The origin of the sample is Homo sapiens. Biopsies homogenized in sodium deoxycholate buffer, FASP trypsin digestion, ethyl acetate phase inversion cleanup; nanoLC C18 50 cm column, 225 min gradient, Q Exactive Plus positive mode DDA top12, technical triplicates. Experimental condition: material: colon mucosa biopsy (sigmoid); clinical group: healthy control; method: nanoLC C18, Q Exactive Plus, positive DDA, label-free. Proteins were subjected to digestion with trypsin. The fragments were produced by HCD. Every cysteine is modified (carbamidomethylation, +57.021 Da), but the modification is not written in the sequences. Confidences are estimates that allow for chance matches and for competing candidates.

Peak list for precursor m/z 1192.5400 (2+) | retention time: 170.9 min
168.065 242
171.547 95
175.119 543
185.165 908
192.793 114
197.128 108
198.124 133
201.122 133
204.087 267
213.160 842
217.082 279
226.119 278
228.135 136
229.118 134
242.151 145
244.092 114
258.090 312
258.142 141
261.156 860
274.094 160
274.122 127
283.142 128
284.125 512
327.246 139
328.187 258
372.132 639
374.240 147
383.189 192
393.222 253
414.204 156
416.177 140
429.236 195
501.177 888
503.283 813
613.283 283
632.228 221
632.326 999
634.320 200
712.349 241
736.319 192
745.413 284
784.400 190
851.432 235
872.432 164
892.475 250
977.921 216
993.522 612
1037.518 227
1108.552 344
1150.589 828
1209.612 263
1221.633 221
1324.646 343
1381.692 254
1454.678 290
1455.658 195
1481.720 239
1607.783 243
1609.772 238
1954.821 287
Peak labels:
261.156,y2
374.240,y3
503.283,y4
632.326,y5
745.413,y6
892.475,y7
993.522,y8
1108.552,y9
1209.612,y10
1324.646,y11
1455.658,y12
213.160,b2
328.187,b3
429.236,b4
185.165,a2
372.132,int. PCN
501.177,int. PCNE
Peptide matches:
#1 IVDTPCNEMN(deam)TDTFLEEINK (prob. 55%)
#2 IVDTPCNEMNTDTFLEEINK selected as M+1 (prob. 35%)
#3 IVDTPCN(deam)EMNTDTFLEEINK (prob. 10%)
Species: Homo sapiens